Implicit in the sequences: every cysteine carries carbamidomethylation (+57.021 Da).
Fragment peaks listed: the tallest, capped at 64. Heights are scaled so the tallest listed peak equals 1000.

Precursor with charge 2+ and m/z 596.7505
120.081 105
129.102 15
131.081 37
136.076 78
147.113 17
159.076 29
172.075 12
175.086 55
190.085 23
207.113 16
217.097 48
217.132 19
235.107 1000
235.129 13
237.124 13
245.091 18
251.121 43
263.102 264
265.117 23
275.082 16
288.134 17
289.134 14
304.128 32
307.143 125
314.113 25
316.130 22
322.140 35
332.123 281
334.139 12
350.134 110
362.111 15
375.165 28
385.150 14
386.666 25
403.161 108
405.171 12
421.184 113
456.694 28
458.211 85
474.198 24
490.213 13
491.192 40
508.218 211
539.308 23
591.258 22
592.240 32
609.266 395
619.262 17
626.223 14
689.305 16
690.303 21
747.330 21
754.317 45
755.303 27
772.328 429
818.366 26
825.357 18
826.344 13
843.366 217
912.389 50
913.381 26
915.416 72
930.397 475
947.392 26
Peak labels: y1 (147.113), y2 (307.143), y4 (508.218), y5 (609.266), y6++ (386.666), y7 (843.366), y8 (930.397), b2 (263.102), b3 (350.134), y1-H2O (129.102), y2-H2O (289.134), y4-H2O (490.213), y4-NH3 (491.192), y5-H2O (591.258), y5-NH3 (592.240), y6-NH3 (755.303), y7-H2O (825.357), y7-NH3 (826.344), y8-H2O (912.389), y8-H2O++ (456.694), b2-H2O (245.091), b3-H2O (332.123), b4-H2O (403.161), a2 (235.107), a3 (322.140), SA-CO internal (131.081), SA internal (159.076), YT-CO internal (237.124), YT internal (265.117), NC internal (275.082), SNC internal (362.111), imm. F (120.081), imm. Y (136.076), y8-H2O isotope (913.381)
Top hit: DFSAYTSNCK (0.99)
Molecular formula: C50H73N13O19S
Theoretical neutral mass: 1191.4866 Da
Precursor mass error: -0.2 ppm
Share of listed intensity explained: 75%
Backbone bonds with an ion: 7 of 9
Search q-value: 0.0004
Measured neutral mass: 1191.486 Da
Probable co-eluting peptide: MFPAQEEADR [z=2] - y5 (619.262), y6 (747.330), y7 (818.366), y8 (915.416)

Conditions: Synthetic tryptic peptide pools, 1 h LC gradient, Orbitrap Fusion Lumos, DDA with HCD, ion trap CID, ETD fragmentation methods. Experimental condition: run type: standard; material: synthetic tryptic peptide pool. MS2 fragmentation method: HCD. The sample consists of synthetic peptides.